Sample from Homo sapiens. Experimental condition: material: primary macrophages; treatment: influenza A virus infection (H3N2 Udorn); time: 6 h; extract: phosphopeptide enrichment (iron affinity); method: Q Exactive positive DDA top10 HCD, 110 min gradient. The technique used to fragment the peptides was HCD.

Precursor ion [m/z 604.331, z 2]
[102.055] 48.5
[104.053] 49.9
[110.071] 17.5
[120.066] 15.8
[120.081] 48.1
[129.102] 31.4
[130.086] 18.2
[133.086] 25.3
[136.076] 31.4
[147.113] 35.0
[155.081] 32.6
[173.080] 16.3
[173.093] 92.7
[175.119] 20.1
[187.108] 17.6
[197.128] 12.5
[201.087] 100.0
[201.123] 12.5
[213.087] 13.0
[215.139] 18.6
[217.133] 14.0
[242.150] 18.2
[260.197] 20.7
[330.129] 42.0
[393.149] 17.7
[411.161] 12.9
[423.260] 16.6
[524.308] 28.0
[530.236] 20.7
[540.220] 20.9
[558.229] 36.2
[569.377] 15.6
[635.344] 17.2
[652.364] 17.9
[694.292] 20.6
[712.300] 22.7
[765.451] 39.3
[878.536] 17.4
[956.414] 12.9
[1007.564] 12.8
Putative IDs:
#1 AEEILQTYLK - 0.99
PTMs: none; Explained intensity: 53%; Observed mass: 1206.647 Da
Assignments:
ion	m/z
b2	201.087
a2	173.093
immonium E	102.055
b3	330.129
y6	765.451
y1	147.113
y1-H2O	129.102
immonium Y	136.076
y4	524.308
y2	260.197
internal LQ	242.150
y1-NH3	130.086
y5	652.364
y7	878.536
y5-NH3	635.344
y3	423.260